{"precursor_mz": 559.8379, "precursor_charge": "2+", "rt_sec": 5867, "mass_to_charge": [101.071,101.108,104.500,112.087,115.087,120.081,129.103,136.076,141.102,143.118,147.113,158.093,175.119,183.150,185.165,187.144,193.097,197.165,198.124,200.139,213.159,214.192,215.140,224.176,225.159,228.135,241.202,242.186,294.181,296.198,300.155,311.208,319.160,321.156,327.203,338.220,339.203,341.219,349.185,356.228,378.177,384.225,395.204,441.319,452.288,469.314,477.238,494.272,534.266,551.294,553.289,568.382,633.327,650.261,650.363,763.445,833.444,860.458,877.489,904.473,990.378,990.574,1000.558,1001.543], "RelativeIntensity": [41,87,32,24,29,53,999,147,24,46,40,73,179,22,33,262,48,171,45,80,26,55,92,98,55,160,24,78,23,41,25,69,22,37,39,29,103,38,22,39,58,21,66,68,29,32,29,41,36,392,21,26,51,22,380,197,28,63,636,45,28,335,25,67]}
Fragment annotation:
a1+ 101.108
imm R-NH3 112.087
imm Y 136.076
y1-NH3+ 158.093
y1+ 175.119
LV-CO internal 185.165
LN-CO internal 200.139
LV internal 213.159
a2+ 214.192
b2-H2O+ 224.176
b2-NH3+ 225.159
LN internal 228.135
b2+ 242.186
y2-NH3+ 321.156
NLV internal 327.203
b3-H2O+ 338.220
b3-NH3+ 339.203
LNL internal 341.219
b3+ 356.228
y3-NH3+ 378.177
NLVG internal 384.225
y3+ 395.204
a4+ 441.319
b4-NH3+ 452.288
b4+ 469.314
y4+ 494.272
y5-NH3+ 534.266
y5+ 551.294
b5+ 568.382
y6+ 650.363
y7+ 763.445
y8-NH3+ 860.458
y8+ 877.489
y9+ 990.574
Matches:
1) KLNLVGVGYR - 99%
Mods: none
Precursor mass error: +0.4 ppm
Intensity explained: 61%
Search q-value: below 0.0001
Precursor neutral mass: 1117.661 Da
Residues whose order the peaks leave open: G8-Y9

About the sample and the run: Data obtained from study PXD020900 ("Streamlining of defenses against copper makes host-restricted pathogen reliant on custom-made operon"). The sample was sourced from Bordetella bronchiseptica. The study examines how Bordetella species cope with copper excess. Bacteria grown in Stainer-Scholte medium with or without 2 mM CuSO4 were analysed by shotgun proteomics of soluble and insoluble fractions to find copper-induced proteins. Digested with trypsin. The peptides were measured on Q Exactive.